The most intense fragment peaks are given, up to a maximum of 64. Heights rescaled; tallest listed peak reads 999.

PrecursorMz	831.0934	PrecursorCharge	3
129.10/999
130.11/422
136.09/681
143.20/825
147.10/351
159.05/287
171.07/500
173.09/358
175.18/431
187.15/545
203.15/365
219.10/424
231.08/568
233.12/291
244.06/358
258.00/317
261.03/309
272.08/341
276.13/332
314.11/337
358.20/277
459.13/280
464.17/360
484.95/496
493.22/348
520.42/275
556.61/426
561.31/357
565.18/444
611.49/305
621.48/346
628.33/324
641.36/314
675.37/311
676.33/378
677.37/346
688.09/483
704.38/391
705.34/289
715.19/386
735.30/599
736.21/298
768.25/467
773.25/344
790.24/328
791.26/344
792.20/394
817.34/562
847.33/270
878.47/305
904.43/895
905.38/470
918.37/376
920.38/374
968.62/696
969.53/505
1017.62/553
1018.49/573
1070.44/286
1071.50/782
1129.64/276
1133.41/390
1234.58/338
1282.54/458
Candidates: no reliable match

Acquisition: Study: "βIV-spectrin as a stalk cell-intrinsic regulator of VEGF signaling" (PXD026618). Biological source: Mus musculus. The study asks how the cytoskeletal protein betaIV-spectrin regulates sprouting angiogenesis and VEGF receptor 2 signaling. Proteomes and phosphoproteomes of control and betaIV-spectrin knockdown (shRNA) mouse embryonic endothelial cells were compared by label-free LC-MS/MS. Experimental condition: material: endothelial cells. For these measurements the instrument was Orbitrap Fusion Lumos. Fragment m/z values are accurate only to about 0.5.